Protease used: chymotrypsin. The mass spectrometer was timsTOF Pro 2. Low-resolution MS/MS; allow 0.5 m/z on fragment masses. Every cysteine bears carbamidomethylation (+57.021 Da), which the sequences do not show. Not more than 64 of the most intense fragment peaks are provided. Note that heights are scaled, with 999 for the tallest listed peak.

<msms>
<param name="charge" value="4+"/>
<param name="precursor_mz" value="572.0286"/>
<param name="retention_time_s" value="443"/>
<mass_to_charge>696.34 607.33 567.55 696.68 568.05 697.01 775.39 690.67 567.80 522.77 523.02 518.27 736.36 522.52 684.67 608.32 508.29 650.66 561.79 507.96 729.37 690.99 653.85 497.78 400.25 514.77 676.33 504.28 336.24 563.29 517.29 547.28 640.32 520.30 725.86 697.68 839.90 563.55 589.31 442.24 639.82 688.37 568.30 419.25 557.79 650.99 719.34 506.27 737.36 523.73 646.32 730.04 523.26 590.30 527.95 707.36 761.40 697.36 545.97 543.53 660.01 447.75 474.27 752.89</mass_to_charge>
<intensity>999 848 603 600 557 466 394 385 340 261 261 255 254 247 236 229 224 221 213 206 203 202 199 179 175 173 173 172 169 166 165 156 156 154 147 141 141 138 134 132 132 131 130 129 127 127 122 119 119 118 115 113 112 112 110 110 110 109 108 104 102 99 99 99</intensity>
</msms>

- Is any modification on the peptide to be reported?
  Nope.

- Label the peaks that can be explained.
    419.25 y4+
  520.30 y5+ +T
  607.33 y6+ +S
  736.36 y7+ +E
  547.28 y11++
  639.82 y13++ +GK
  696.34 y14++ +L
  336.24 b3+ +VVH
  653.85 b13++
  775.39 b15++ +NE
  839.90 b16++ +E
  761.40 b7-H2O+
  567.55 p-H2O++++
  608.32 y6+ 13C
  737.36 y7+ 13C

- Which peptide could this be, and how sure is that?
    VVHEKADDLGKGGNEESTKTGN, 99%

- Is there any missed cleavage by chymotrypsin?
  The count is 1, after L9.

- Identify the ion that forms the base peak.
  The peak at m/z 696.34 belongs to y14++, i.e. the last 14 residues (LGKGGNEESTKTGN), charge 2+.